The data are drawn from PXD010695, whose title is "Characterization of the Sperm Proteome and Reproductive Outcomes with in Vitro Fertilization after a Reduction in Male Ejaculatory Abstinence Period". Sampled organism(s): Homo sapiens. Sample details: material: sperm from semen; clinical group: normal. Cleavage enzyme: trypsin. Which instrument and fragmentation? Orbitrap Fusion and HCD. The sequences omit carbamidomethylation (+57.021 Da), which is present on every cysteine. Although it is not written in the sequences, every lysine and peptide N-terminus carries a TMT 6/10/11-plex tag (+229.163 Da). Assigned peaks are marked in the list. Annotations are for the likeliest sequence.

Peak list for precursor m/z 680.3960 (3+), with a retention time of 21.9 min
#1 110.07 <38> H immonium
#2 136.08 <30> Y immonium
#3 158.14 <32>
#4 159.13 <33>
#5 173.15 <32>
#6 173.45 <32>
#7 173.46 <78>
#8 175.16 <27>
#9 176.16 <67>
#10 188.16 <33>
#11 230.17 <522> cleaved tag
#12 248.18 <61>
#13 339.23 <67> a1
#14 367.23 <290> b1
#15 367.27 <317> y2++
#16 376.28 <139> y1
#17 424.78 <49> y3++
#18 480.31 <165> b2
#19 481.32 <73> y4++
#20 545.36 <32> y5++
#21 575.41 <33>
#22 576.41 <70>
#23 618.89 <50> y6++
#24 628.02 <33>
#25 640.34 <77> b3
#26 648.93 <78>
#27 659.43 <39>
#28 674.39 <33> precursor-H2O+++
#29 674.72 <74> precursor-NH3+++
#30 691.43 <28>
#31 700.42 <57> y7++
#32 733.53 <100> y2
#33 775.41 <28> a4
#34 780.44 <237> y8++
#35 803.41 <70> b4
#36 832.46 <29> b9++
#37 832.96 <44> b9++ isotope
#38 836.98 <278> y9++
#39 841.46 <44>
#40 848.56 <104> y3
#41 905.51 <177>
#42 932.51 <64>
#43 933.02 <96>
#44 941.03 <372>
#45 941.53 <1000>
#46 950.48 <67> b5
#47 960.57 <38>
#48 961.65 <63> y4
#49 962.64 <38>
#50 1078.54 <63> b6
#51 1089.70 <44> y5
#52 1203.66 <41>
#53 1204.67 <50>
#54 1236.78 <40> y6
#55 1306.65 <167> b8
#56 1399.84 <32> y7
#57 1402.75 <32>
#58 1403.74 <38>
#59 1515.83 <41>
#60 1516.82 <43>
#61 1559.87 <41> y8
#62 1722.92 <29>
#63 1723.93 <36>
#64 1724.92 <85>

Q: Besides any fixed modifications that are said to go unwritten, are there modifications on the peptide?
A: No, none.

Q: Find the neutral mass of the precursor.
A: That works out to 2038.166 Da: (m/z − 1.00728) × 3.

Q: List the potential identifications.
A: HICYFQIDKK, probability 0.99

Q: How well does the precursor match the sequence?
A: Compared with the calculated m/z (680.3954), the error amounts to +0.9 ppm.